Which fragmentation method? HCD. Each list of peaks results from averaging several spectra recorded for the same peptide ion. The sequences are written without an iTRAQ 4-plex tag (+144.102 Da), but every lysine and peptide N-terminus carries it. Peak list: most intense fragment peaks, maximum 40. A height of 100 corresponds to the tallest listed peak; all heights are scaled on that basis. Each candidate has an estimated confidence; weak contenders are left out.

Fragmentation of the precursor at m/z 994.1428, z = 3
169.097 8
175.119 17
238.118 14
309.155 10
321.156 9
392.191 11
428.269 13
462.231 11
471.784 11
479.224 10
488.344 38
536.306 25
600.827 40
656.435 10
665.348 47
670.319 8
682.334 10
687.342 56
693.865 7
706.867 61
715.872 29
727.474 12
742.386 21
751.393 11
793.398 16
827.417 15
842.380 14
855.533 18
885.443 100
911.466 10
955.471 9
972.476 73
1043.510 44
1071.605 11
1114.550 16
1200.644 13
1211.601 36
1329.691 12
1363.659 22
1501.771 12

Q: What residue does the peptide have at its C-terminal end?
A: Residue: arginine (R).

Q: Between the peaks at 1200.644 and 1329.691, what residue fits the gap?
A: Gap 129.047: glutamate (E), residue mass 129.043.

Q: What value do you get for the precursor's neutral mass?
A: 2979.407 Da, the result of (m/z minus 1.00728) times 3.

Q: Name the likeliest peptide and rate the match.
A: AKPAAQSEEETATS(ph)PAASPTPQSAER (95%)

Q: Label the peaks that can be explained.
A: 169.097 = internal PA | 175.119 = y1+ | 428.269 = b6++ | 462.231 = y4+ | 471.784 = b7++ | 488.344 = b2+ | 536.306 = b8++ | 600.827 = b9++ | 656.435 = b4+ | 665.348 = b10++ | 670.319 = y6-NH3+ | 687.342 = y6+ | 706.867 = b11-H2O++ | 715.872 = b11++ | 727.474 = b5+ | 742.386 = b12-H2O++ | 751.393 = b12++ | 793.398 = b13-NH3++ | 855.533 = b6+ | 885.443 = y8+ | 972.476 = y9+ | 1043.510 = y10+ | 1071.605 = b8+ | 1114.550 = y11+ | 1200.644 = b9+ | 1211.601 = y12+ | 1329.691 = b10+ | 1501.771 = b12+

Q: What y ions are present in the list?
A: y1, y4, y6, y8, y9, y10, y11 and y12.

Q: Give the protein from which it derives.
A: Eukaryotic translation initiation factor 3 subunit B (Eif3b, Q8JZQ9), residues 62 to 87.

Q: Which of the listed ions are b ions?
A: b2, b4, b5, b6, b7, b8, b9, b10, b11 and b12.